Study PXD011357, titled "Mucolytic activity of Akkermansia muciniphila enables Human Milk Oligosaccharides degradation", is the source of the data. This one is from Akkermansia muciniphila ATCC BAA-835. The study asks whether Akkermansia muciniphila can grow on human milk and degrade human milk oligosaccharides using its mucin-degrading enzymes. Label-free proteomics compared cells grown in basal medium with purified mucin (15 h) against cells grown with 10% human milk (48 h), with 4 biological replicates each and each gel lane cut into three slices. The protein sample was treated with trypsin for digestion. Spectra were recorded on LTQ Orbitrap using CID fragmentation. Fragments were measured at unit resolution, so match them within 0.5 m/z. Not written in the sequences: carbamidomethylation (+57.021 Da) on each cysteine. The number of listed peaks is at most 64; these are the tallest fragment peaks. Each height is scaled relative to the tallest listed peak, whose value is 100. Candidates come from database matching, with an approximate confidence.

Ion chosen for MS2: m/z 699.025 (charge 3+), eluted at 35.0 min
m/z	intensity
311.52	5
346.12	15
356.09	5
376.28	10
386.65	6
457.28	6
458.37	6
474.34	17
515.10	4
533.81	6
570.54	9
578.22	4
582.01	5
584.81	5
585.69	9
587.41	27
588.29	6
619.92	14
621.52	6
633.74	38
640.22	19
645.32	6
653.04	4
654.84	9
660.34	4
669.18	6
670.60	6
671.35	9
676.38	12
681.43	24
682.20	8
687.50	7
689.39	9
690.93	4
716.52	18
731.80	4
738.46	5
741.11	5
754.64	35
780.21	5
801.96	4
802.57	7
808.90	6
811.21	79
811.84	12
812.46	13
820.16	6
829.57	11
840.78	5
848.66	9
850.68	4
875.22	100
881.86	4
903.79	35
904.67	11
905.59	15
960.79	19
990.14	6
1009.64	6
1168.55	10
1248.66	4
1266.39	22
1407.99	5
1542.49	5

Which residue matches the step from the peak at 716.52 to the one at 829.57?
That is a gap of 113.05, so it matches leucine or isoleucine (L/I) (residue mass 113.08).

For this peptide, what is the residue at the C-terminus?
That is arginine (R).

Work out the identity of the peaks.
b17²⁺ 875.22; b16²⁺ 811.21; b13²⁺ 633.74; b18²⁺ 903.79; b15²⁺ 754.64; y5 587.41; b14-H2O²⁺ 681.43; y6 716.52; y4 474.34; b10 905.59; y3 346.12; y7-NH3 812.46; y7 829.57; y16³⁺ 585.69; b16-H2O²⁺ 802.57; y4-NH3 457.28; y5 M+1 588.29; y11²⁺ 660.34; b13-H2O 1248.66

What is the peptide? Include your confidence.
GAVIHPSGGEFDVLEIQGNR (0.99)

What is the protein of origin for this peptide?
Multifunctional fusion protein (murB, B2UPW2), residues 539 to 558.

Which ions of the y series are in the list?
y3, y4, y5, y6, y7, y11 and y16.

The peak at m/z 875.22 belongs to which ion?
m/z 875.22 corresponds to b17²⁺, i.e. the first 17 residues (GAVIHPSGGEFDVLEIQ), charge 2+.